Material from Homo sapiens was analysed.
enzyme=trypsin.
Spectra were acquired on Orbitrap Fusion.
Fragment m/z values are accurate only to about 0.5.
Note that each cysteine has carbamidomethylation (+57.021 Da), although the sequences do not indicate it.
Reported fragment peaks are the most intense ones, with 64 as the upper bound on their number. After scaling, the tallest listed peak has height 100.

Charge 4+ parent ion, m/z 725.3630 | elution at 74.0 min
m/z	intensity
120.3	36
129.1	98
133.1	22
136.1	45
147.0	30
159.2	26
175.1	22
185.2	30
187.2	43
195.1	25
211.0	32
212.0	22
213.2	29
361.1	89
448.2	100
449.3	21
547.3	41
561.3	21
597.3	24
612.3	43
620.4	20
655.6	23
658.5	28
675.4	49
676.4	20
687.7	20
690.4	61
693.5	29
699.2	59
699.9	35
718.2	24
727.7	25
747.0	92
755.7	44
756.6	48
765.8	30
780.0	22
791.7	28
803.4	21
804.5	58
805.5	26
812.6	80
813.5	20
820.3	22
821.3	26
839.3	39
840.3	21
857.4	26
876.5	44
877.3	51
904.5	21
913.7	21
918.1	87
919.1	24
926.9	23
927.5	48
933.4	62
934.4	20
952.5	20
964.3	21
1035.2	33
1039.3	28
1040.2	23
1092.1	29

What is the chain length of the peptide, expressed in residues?
Residue count: 25.

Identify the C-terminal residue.
Arginine, i.e. R.

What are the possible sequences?
ADRQALNEHFQSILQTLEEQVSGER - 0.99

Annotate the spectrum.
y1 = 175.1, y3 = 361.1, y4 = 448.2, y5 = 547.3, y6 = 675.4, y7 = 804.5, y8 = 933.4, b2 = 187.2, b13++ = 755.7, b14++ = 812.6, b15++ = 876.5, b16++ = 926.9, b13-H2O++ = 747.0, b14-H2O++ = 803.4, b16-H2O++ = 918.1, a2 = 159.2, b12++ or b18+++ = 699.2, imm F = 120.3, y4 isotope = 449.3, y6 isotope = 676.4, y7 isotope = 805.5, y8 isotope = 934.4

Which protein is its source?
Amyloid beta precursor like protein 1 (APLP1, P51693), residues 345 to 369.

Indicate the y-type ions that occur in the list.
y1, y3, y4, y5, y6, y7 and y8.